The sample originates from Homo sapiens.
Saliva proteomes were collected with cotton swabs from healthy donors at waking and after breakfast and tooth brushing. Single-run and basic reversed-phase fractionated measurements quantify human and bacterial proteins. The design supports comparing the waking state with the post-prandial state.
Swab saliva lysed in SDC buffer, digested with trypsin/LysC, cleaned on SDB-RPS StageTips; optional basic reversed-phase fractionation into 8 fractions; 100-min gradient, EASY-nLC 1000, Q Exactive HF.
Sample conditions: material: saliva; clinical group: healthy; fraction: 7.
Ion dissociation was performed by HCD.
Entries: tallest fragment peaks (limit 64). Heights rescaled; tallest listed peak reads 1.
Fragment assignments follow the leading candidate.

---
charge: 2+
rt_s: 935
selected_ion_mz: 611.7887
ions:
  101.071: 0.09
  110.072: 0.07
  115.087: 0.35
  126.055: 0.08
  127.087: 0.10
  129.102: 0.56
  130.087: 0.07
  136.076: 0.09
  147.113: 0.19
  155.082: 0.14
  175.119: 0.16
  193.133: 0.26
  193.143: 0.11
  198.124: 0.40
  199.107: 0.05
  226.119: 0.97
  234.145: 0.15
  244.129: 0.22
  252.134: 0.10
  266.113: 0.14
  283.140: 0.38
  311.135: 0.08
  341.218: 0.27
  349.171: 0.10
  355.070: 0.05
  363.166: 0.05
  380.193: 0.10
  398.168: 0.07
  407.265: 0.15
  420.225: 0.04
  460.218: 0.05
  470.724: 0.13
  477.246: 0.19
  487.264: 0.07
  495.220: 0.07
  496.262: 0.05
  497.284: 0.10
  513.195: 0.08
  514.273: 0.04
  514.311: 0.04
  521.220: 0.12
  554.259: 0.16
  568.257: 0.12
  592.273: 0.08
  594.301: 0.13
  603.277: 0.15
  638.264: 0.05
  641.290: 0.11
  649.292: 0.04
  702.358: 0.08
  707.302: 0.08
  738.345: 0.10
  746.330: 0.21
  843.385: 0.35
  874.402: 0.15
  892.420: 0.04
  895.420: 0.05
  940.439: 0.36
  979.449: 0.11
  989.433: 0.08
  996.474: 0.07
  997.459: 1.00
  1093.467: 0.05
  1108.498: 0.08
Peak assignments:
234.145: y2+
349.171: y3+
521.220: y5+
746.330: y7+
843.385: y8+
940.439: y9+
470.724: y9++
997.459: y10+
226.119: b2+
283.140: b3+
380.193: b4+
477.246: b5+
702.358: b7+
874.402: b9+
989.433: b10+
979.449: y10-H2O+
1108.498: y11-NH3+
554.259: y11-H2O++
266.113: b3-NH3+
363.166: b4-NH3+
460.218: b5-NH3+
198.124: a2+
603.277: prec-NH3++
127.087: GP-CO internal
155.082: GP internal
244.129: N(deam)K internal
252.134: GPP internal
398.168: PQGD internal
420.225: PPPQ internal
495.220: PPQGD internal
513.195: PQGDN(deam) internal
592.273: PPPQGD internal
641.290: PQGDN(deam)K internal
101.071: Q immonium
Sequence: PQGPPPQGDN(deam)KS
Probability correct: 99%
Next best: none found
Modified residues: deamidation on N10; Formula: C51H79N15O20; Precursor mass error: +0.2 ppm; Intensity explained: 65%; Bonds covered: 7 of 11; Order not fixed by the main ion series: P1-Q2, P6-Q7, G8-D9, K11-S12